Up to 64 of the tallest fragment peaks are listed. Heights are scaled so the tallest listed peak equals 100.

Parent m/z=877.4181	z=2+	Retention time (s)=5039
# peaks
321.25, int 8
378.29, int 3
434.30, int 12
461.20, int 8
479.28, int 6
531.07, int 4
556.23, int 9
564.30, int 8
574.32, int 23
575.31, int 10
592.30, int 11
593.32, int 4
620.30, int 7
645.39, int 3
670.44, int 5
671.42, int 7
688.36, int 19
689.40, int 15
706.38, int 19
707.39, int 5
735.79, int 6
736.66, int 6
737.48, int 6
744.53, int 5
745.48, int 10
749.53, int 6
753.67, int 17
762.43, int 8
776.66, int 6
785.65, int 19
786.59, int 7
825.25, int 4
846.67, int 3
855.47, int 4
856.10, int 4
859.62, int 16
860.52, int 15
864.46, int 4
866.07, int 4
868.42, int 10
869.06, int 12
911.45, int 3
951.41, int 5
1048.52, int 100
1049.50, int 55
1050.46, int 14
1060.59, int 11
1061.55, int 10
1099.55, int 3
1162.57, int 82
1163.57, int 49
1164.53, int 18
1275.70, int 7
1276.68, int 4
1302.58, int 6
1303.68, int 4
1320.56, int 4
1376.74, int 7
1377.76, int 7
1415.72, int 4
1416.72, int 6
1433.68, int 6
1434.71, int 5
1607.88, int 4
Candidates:
* TFETINPSDESVIC[Propionamide]K (confidence 90%)
Modifications: propionamide on C14
Error: -1.4 ppm
Peak annotations: 321.25 -> y2 | 378.29 -> b3 | 434.30 -> y3 | 461.20 -> b4-H2O | 479.28 -> b4 | 564.30 -> a5 | 574.32 -> b5-H2O | 575.31 -> b5-H2O M+1 | 592.30 -> b5 | 593.32 -> b5 M+1 | 620.30 -> y5 | 688.36 -> b6-H2O | 706.38 -> b6 | 707.39 -> b6 M+1 | 749.53 -> y6 | 753.67 -> y13²⁺ | 864.46 -> y7 | 868.42 -> p-H2O²⁺ | 951.41 -> y8 | 1048.52 -> y9 | 1049.50 -> y9 M+1 | 1162.57 -> y10 | 1163.57 -> y10 M+1 | 1275.70 -> y11 | 1276.68 -> y11 M+1 | 1302.58 -> b12-H2O | 1320.56 -> b12 | 1376.74 -> y12 | 1377.76 -> y12 M+1 | 1415.72 -> b13-H2O | 1416.72 -> b13-NH3 | 1433.68 -> b13 | 1434.71 -> b13 M+1 | 1607.88 -> b14

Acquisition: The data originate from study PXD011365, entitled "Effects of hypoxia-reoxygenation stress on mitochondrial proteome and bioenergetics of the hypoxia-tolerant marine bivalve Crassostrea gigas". Source species: Magallana gigas. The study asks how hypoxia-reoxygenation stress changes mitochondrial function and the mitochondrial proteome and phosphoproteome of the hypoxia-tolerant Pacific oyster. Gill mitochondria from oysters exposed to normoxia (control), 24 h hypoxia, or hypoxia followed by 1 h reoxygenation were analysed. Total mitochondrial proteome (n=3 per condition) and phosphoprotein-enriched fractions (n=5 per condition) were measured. Sample conditions: material: gill mitochondria; extract: phosphoprotein-enriched mitochondrial proteins. The digesting enzyme was trypsin. Fragmentation mode: CID. Expect fragment mass errors of up to 0.5 m/z.